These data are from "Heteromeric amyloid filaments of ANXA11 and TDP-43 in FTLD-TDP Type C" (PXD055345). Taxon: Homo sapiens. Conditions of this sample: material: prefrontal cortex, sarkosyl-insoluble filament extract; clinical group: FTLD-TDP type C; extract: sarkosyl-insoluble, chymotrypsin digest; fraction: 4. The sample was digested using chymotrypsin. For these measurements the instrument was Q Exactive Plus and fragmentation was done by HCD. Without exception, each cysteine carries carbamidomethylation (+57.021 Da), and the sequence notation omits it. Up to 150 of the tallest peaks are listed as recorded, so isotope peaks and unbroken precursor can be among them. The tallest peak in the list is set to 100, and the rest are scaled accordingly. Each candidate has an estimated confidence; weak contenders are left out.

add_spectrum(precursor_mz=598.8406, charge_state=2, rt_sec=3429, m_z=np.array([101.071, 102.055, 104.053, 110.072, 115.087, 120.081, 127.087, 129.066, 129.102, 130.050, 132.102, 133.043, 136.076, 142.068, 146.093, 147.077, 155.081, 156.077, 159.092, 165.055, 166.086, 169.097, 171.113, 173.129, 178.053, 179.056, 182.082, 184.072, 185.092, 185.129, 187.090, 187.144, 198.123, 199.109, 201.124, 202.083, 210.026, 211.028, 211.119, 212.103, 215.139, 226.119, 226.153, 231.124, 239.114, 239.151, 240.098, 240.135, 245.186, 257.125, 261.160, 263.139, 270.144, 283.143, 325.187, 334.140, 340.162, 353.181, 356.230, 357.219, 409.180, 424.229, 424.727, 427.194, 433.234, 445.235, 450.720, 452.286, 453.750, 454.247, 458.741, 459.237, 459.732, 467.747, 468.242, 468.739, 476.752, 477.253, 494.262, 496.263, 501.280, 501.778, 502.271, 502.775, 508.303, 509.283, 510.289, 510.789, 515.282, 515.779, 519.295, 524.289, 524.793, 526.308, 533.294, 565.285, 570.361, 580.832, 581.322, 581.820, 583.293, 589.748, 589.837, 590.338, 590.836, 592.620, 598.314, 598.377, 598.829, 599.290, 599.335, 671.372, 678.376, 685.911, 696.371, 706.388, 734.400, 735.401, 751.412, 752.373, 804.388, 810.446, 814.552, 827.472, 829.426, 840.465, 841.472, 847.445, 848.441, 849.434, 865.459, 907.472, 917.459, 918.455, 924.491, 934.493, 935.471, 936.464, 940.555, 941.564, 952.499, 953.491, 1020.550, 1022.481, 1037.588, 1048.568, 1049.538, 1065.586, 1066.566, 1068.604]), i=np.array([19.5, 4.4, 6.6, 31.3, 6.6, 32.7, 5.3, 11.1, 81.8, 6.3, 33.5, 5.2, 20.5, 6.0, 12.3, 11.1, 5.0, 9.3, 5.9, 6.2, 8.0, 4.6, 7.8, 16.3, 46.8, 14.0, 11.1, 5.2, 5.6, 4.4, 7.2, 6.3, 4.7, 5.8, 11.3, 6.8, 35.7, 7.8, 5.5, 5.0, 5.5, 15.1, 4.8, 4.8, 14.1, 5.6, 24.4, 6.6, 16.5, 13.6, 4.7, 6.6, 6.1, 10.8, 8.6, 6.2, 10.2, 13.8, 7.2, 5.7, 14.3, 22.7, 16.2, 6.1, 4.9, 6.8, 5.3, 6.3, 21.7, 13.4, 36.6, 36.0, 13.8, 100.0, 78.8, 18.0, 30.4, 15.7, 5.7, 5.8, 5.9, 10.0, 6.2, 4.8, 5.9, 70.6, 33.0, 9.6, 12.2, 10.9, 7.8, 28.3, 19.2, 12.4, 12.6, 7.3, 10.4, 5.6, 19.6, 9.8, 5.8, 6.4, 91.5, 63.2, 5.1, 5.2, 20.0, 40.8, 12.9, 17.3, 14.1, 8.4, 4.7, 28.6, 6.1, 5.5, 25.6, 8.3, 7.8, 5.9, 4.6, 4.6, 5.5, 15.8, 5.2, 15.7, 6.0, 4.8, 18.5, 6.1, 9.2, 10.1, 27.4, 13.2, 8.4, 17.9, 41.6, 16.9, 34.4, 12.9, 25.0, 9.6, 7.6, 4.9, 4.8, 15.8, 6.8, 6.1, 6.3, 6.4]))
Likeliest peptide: QQLRPQNSLL (very high)
Modified residues: none
Calculated mass: 1195.6673 Da
Error: -0.6 ppm
Intensity explained: 50%
Backbone bonds with an ion: 8 of 9
Protein's organism: Homo sapiens
Observed mass: 1195.667 Da
Order not shown by the fragments: P5-Q6
Peaks accounted for:
  132.102 y1+
  245.186 y2+
  671.372 y6+
  827.472 y7+
  940.555 y8+
  1068.604 y9+
  257.125 b2+
  526.308 b4+
  751.412 b6+
  865.459 b7+
  433.234 b7++
  952.499 b8+
  476.752 b8++
  1065.586 b9+
  533.294 b9++
  810.446 y7-NH3+
  239.114 b2-H2O+
  240.098 b2-NH3+
  353.181 b3-NH3+
  508.303 b4-H2O+
  509.283 b4-NH3+
  734.400 b6-NH3+
  847.445 b7-H2O+
  848.441 b7-NH3+
  424.229 b7-H2O++
  934.493 b8-H2O+
  935.471 b8-NH3+
  467.747 b8-H2O++
  468.242 b8-NH3++
  1048.568 b9-NH3+
  524.289 b9-H2O++
  101.071 a1+
  1037.588 a9+
  589.837 precursor-H2O++
  173.129 int SL-CO
  184.072 int NS-H2O
  198.123 int PQ-CO
  201.124 int SL
  202.083 int NS
  226.119 int PQ
  340.162 int PQN
  427.194 int PQNS
  496.263 int RPQN
  424.727 b7-H2O++ M+1
  468.739 b8-NH3++ M+1
  477.253 b8++ M+1
  510.289 b4-NH3+ M+1
  524.793 b9-H2O++ M+1
  590.338 precursor-H2O++ M+1
  590.836 precursor-H2O++ M+2
  735.401 b6-NH3+ M+1
  941.564 y8+ M+1